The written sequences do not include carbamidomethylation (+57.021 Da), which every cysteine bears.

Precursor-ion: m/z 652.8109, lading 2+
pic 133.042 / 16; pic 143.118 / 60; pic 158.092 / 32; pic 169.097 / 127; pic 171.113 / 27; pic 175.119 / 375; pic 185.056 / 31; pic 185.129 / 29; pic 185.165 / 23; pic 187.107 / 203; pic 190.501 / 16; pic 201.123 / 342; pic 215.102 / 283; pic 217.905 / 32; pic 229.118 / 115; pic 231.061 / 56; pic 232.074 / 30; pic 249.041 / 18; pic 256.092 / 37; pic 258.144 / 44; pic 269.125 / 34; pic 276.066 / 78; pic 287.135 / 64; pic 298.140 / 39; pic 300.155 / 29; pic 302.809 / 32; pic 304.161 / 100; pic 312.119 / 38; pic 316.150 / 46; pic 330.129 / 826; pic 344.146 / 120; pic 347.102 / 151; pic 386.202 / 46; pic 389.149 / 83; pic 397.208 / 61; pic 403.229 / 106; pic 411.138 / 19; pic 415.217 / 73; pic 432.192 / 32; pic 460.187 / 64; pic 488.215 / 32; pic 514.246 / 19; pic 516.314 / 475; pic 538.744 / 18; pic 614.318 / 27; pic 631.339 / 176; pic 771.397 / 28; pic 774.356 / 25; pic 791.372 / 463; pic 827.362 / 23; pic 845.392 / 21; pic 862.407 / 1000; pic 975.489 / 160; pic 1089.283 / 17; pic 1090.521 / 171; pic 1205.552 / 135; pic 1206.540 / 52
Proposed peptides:
  VDDIACDLVER | high, 99%
PTMs: only the fixed ones
Elemental formula: C53H89N15O21S
Theoretical neutral mass: 1303.6078 Da
Backbone bonds with an ion: 10 of 10
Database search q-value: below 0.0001
Protein match: Formate acetyltransferase (pflB, B4EV98)
Position in protein: 574-584
Species: Proteus mirabilis
Stretches of unproven order: none
Assignments: {"133.04": "Imm-C(cam)", "158.09": "y1-NH3+", "175.12": "y1+", "185.13": "int IA", "187.11": "a2+", "201.12": "int DI-CO", "215.10": "b2+", "229.12": "int DI", "231.06": "int DD", "232.07": "int AC", "276.07": "int CD", "287.14": "y2-NH3+", "300.16": "int DIA", "304.16": "y2+", "312.12": "b3-H2O+", "330.13": "b3+", "344.15": "int DDI", "347.10": "int ACD", "386.20": "y3-NH3+", "389.15": "int CDL", "403.23": "y3+", "460.19": "int DIAC", "488.22": "int CDLV", "514.25": "b5+", "516.31": "y4+", "614.32": "y5-NH3+", "631.34": "y5+", "791.37": "y6+", "862.41": "y7+", "975.49": "y8+", "1090.52": "y9+", "1205.55": "y10+"}

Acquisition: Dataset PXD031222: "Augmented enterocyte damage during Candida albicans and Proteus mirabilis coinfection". The study's record names Candida albicans and Proteus mirabilis HI4320. Sample conditions: strain: HI4320; medium: KBM cell culture medium; treatment: none (unconditioned medium); time: 5 h. The digest was prepared with trypsin. Data acquired on Q Exactive HF.